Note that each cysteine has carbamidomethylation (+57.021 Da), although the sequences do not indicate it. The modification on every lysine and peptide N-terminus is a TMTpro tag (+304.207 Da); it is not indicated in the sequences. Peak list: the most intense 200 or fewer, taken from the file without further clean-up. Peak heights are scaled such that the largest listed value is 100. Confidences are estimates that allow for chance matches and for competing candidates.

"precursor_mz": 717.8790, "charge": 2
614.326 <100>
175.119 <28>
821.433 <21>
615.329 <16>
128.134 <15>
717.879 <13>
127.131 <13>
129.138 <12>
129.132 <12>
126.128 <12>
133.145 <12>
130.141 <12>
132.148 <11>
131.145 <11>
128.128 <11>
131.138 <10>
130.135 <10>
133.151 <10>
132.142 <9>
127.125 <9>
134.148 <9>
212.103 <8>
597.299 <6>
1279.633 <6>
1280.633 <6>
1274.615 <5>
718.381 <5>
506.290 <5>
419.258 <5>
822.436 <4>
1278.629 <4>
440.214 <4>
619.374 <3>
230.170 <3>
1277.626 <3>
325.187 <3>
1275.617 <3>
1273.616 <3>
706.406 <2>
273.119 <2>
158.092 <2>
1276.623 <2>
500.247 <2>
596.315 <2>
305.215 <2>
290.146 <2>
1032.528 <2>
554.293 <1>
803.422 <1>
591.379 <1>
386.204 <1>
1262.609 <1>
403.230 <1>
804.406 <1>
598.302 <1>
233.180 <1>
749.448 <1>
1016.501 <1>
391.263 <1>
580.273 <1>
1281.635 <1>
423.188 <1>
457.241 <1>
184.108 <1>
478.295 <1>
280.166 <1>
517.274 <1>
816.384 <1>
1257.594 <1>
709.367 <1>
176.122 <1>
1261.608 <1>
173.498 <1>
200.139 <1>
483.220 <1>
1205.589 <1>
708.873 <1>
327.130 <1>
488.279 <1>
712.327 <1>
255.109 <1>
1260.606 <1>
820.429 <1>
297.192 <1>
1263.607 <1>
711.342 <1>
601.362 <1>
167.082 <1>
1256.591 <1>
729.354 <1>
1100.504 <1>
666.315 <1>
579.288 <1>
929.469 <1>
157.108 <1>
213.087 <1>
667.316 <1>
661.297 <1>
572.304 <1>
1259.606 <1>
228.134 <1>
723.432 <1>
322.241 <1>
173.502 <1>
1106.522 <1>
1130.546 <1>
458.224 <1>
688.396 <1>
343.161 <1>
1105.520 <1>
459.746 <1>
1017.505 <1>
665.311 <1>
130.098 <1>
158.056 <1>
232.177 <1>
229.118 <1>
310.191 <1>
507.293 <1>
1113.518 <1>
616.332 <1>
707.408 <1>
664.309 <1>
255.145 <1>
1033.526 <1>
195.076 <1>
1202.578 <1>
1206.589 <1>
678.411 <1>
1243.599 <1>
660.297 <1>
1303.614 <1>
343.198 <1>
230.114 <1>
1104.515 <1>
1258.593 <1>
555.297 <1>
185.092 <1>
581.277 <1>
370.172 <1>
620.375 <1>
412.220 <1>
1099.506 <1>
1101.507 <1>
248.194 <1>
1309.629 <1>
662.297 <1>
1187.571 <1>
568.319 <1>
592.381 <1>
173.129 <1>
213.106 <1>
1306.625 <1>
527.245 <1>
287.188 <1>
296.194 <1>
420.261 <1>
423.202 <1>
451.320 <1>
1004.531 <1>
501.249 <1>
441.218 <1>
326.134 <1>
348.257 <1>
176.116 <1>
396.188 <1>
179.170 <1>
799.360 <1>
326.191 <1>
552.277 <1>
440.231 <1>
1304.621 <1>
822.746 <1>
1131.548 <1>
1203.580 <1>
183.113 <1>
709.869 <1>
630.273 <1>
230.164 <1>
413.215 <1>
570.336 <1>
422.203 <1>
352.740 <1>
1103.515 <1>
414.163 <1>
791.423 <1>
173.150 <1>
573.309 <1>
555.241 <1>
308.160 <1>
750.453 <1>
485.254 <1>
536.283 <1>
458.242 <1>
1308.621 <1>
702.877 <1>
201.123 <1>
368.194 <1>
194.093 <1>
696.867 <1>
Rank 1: NSLSDPNIDR (secure)
Share of listed intensity explained: 86%
Annotated peaks: 175.119 is y1 +R, 290.146 is y2 +D, 403.230 is y3 +I, 517.274 is y4 +N, 614.326 is y5 +P, 729.354 is y6 +D, 816.384 is y7 +S, 929.469 is y8 +L, 1016.501 is y9 +S, 419.258 is b1 +N, 506.290 is b2 +S, 619.374 is b3 +L, 706.406 is b4 +S, 821.433 is b5 +D, 1032.528 is b7 +PN, 157.108 is y1-18, 158.092 is y1-17, 273.119 is y2-17, 386.204 is y3-17, 500.247 is y4-17, 596.315 is y5-18, 597.299 is y5-17, 711.342 is y6-18, 712.327 is y6-17, 799.360 is y7-17, 488.279 is b2-18, 601.362 is b3-18, 688.396 is b4-18, 803.422 is b5-18, 804.406 is b5-17, 391.263 is a1, 478.295 is a2, 591.379 is a3, 678.411 is a4, 1004.531 is a7, 708.873 is precursor-18^2, 709.367 is precursor-17^2, 717.879 is precursor^2, 173.129 is int(SL-28), 183.113 is int(SL-18), 184.108 is int(PN-28), 185.092 is int(DP-28), 200.139 is int(NI-28), 201.123 is int(SL), 212.103 is int(PN), 213.087 is int(DP), 228.134 is int(NI), 229.118 is int(ID), 325.187 is int(PNI), 327.130 is int(DPN), 343.161 is int(NID), 414.163 is int(SDPN), 440.214 is int(DPNI), 305.215 is intact tag, 126.128 is tag reporter, 127.125 is tag reporter, 127.131 is tag reporter, 128.128 is tag reporter, 128.134 is tag reporter, 129.132 is tag reporter, 129.138 is tag reporter, 130.135 is tag reporter, 130.141 is tag reporter, 131.138 is tag reporter, 131.145 is tag reporter, 132.142 is tag reporter, 132.148 is tag reporter, 133.145 is tag reporter, 133.151 is tag reporter, 134.148 is tag reporter, 176.122 is y1 M+1, 213.106 is int(PN) M+1, 326.191 is int(PNI) M+1, 420.261 is b1 M+1, 441.218 is int(DPNI) M+1, 501.249 is y4-17 M+1, 507.293 is b2 M+1, 592.381 is a3 M+1, 598.302 is y5-17 M+1, 615.329 is y5 M+1, 616.332 is y5 M+2, 620.375 is b3 M+1, 707.408 is b4 M+1, 709.869 is precursor-17^2 M+1, 718.381 is precursor^2 M+1, 822.436 is b5 M+1, 1017.505 is y9 M+1, 1033.526 is b7 M+1

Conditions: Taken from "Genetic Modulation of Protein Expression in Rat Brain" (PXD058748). Sample from Rattus norvegicus. The sample: material: whole brain. The protease here was trypsin. MS instrument: Orbitrap Fusion | fragmentation: HCD.